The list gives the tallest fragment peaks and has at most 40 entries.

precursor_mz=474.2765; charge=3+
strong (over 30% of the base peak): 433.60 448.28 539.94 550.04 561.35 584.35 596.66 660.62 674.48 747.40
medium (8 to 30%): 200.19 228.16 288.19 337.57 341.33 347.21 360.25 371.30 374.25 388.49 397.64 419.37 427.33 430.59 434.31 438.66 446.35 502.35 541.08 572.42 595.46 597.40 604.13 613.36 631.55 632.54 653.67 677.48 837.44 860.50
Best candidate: RAVQEYIITSIK, probability 99%
Mods: none
Formula: C64H109N17O19
Precursor error: -0.6 ppm
Explained intensity: 43%
Order taken from the database: R1-A2, V3-E5, S10-K12
Peak annotations: 200.19 (a2+), 228.16 (b2+), 347.21 (y3+), 374.25 (b6++), 419.37 (y7++), 427.33 (a4+), 430.59 (b7++), 448.28 (y4+), 561.35 (y5+), 572.42 (b10-H2O++), 584.35 (b5+), 597.40 (y10++), 674.48 (y6+), 747.40 (b6+), 837.44 (y7+), 860.50 (b7+)

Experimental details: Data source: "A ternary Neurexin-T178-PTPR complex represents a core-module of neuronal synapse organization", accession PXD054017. The study covers Mus musculus and Rattus norvegicus. Recorded for this sample: material: brain membrane fraction; treatment: affinity purification with anti-NRX1A; method: Orbitrap Elite, CID top10. Cleaved with trypsin. Fragments were measured at unit resolution, so match them within 0.5 m/z.